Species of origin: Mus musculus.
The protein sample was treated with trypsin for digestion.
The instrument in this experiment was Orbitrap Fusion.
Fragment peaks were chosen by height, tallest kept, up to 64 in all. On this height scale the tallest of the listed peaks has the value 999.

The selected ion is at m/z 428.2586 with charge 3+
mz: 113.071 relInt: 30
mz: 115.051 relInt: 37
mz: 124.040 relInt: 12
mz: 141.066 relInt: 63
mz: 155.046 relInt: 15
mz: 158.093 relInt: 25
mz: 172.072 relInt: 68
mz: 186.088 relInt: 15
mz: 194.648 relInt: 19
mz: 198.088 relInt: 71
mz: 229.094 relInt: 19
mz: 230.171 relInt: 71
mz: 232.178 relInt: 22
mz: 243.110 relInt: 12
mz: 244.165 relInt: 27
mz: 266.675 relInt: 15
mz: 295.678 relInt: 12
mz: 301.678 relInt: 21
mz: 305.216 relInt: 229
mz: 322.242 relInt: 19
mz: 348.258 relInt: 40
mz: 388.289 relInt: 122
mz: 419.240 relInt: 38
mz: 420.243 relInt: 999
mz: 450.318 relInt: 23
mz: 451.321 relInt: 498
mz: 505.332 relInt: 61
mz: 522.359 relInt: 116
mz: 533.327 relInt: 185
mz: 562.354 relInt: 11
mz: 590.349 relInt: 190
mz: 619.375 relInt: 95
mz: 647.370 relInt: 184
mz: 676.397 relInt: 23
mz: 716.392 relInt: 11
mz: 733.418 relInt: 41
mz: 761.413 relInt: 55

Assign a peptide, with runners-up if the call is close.
#1 [TMTpro]-DLGGNAK[TMTpro] (confidence 99%)

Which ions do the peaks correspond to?
451.321 = y1 +K[TMTpro]; 522.359 = y2 +A; 420.243 = b1 +[TMTpro]-D; 533.327 = b2 +L; 590.349 = b3 +G; 647.370 = b4 +G; 761.413 = b5 +N; 619.375 = y3-NH3; 676.397 = y4-NH3; 733.418 = y5-NH3; 505.332 = a2; 562.354 = a3; 115.051 = internal-GG; 158.093 = internal-NA-CO; 172.072 = internal-GN; 186.088 = internal-NA; 229.094 = internal-GGN; 243.110 = internal-GNA; 305.216 = intact tag

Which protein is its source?
Isocitrate dehydrogenase [NAD] subunit alpha, mitochondrial (Idh3a, Q9D6R2), residues 344 to 350.

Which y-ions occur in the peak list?
y1 and y2.